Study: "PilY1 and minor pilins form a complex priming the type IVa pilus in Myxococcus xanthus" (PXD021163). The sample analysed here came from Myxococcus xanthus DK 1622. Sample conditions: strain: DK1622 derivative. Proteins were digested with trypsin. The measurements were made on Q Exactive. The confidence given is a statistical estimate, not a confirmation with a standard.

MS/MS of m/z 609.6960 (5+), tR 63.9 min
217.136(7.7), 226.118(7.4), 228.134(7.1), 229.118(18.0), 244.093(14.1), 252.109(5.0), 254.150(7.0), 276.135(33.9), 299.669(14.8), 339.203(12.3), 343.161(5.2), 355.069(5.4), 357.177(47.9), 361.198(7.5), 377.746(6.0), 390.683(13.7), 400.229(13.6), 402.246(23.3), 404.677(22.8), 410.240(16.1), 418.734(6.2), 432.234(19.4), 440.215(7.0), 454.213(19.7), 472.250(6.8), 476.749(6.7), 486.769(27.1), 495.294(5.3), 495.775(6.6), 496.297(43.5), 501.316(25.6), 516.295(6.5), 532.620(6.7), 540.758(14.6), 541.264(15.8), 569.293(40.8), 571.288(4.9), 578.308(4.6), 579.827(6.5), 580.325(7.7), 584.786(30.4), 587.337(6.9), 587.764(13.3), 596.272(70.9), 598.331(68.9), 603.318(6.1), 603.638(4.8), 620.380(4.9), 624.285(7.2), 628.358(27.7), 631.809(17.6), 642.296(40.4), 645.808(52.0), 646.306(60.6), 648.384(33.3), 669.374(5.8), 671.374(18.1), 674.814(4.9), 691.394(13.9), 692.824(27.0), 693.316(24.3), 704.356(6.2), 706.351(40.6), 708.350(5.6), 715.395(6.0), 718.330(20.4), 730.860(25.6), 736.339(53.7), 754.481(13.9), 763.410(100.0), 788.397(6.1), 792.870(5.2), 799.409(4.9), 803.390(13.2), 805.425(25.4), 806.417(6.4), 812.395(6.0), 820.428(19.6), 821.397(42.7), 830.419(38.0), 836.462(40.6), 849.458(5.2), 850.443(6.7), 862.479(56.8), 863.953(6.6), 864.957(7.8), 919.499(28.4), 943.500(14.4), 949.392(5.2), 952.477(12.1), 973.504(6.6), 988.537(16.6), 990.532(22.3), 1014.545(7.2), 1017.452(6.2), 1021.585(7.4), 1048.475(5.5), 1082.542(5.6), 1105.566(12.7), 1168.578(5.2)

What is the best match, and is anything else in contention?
{"NKDFTDRDAQVLGLSTDSEFVHHAWR": "99%"}

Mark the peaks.
226.118 → b2-NH3
361.198 → y2
432.234 → y3
476.749 → y7++
541.264 → y8++
569.293 → y4
584.786 → y9++
587.764 → b10-NH3++
596.272 → b10++
642.296 → y10++
645.808 → b11++
646.306 → b11++ isotope
692.824 → y11++
706.351 → y5
730.860 → b13++
736.339 → y12++
788.397 → y6-NH3
792.870 → y13++
805.425 → y6
812.395 → y14-H2O++
821.397 → y14++
952.477 → y7
1168.578 → y9
Likely also present: LDQVDFVNLR [z=2] - b2 229.118, b3 357.177, y3 402.246, y4 501.316, y5 648.384, y6 763.410, y7 862.479, y8 990.532, y9 1105.566